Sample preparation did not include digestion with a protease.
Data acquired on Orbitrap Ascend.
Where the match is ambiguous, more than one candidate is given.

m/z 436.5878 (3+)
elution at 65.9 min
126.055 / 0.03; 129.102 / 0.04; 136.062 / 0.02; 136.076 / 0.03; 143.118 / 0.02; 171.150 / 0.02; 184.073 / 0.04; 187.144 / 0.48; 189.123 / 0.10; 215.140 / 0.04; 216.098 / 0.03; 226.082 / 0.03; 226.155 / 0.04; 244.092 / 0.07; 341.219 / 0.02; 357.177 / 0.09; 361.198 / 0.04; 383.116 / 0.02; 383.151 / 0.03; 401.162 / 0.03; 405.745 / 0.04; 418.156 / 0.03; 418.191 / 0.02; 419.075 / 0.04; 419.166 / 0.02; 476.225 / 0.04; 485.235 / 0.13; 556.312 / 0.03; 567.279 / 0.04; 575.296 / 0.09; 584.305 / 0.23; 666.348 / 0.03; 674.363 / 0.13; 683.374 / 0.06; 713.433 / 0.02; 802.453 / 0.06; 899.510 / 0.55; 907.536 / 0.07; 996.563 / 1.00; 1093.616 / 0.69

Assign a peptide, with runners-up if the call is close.
TLPPPKVVDRW
Reliability: 99%

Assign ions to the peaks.
187.14 [a(2)]; 215.14 [b(2)]; 226.16 [internal PK]; 361.20 [y(2)]; 476.23 [y(3)]; 575.30 [y(4)]; 674.36 [y(5)]; 802.45 [y(6)]; 899.51 [y(7)]; 996.56 [y(8)]; 1093.62 [y(9)]

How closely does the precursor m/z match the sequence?
The error is +1.4 ppm, given a calculated m/z of 436.5872.

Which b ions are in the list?
b2.

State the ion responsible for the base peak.
Peak at m/z 996.563, assigned y(8): the last 8 residues (PPKVVDRW), charge 1+.

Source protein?
Large ribosomal subunit protein mL51 (MRPL51, Q4U2R6), residues 37 to 47.